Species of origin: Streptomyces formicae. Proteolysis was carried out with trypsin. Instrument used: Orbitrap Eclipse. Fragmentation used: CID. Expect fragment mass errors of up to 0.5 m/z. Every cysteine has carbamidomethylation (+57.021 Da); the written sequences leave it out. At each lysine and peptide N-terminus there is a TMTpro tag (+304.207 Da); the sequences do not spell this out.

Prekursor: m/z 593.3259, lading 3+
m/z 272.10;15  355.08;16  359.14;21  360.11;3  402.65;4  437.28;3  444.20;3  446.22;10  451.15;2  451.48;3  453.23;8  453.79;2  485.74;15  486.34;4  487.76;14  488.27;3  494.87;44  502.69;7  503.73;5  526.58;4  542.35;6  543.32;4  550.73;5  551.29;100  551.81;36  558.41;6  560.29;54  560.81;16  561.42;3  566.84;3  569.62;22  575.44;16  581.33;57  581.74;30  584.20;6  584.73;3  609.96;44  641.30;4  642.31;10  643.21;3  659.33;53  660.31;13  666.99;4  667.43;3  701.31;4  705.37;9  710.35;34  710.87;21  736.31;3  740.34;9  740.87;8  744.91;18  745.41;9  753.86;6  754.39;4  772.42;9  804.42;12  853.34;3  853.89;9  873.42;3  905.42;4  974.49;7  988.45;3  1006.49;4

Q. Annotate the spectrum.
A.
272.10 → y2
359.14 → y3
446.22 → y4
560.29 → y5
659.33 → y6
772.42 → y7
873.42 → y8
437.28 → y8++
974.49 → y9
487.76 → y9++
705.37 → b4
804.42 → b5
905.42 → b6
1006.49 → b7
560.81 → b8++
609.96 → b9++
666.99 → b10++
710.35 → b11++
753.86 → b12++
542.35 → y5-H2O
641.30 → y6-H2O
494.87 → b7-H2O++
551.29 → b8-H2O++
744.91 → b12-H2O++
642.31 → y6-NH3 or y12-H2O++
360.11 → y3 13C
660.31 → y6 13C

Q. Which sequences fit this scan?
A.
1. GDDLVTTLVNSSPR - firm

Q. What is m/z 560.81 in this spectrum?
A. Peak at m/z 560.81, assigned b8++: the first 8 residues (GDDLVTTL), charge 2+.